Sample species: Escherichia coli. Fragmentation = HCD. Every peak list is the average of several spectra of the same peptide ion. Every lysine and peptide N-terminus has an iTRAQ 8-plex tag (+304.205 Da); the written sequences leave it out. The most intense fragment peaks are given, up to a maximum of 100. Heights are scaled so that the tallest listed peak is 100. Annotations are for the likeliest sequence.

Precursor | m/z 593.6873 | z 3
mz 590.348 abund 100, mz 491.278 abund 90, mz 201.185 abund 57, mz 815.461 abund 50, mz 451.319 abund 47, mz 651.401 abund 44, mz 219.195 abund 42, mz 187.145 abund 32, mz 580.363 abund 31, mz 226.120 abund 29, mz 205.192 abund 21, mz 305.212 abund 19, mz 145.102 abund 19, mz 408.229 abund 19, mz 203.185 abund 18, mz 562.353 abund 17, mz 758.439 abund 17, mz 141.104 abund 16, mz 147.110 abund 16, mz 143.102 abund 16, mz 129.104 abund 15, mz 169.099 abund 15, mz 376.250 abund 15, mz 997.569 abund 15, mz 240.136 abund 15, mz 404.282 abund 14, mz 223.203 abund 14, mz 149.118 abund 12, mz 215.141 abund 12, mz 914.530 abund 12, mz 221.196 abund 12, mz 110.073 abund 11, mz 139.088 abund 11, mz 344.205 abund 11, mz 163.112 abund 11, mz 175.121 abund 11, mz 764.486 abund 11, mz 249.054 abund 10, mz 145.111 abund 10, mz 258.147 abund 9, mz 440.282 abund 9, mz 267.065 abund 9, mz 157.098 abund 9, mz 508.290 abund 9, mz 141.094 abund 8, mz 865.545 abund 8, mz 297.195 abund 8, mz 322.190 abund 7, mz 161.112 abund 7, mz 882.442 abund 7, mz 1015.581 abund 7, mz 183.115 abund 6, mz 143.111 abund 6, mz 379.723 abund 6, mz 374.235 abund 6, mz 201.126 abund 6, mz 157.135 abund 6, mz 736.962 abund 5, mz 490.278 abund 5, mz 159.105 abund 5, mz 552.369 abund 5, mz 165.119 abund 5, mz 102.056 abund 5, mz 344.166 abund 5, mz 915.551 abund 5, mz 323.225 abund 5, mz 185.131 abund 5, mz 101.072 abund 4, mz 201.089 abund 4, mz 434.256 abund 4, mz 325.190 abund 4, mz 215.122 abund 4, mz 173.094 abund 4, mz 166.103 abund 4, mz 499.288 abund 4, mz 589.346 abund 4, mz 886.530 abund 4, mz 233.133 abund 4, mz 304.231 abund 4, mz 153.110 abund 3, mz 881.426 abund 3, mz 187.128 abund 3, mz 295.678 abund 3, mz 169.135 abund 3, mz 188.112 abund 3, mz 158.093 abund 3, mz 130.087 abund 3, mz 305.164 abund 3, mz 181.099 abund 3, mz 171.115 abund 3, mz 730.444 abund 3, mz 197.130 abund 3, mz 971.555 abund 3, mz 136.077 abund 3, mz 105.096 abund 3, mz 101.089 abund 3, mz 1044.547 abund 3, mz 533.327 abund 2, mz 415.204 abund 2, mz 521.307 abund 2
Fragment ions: 451.319 y1 +K | 580.363 y2 +E | 651.401 y3 +A | 764.486 y4 +L | 376.250 b1 +A | 491.278 b2 +D | 590.348 b3 +V | 758.439 b5 +PA | 815.461 b6 +G | 914.530 b7 +V | 1015.581 b8 +T | 374.235 y4-NH3++ | 997.569 b8-H2O | 562.353 a3 | 730.444 a5 | 886.530 a7 | 226.120 int PAG | 240.136 int GVT-H2O | 258.147 int GVT | 325.190 int VPAG | 102.056 immonium E | 305.212 whole tag
Best hit: ADVPAGVTLAEK
Probability: 99%
Explained intensity: 45%
Bond coverage: 10 of 11
Residues the ladder does not order: P4-A5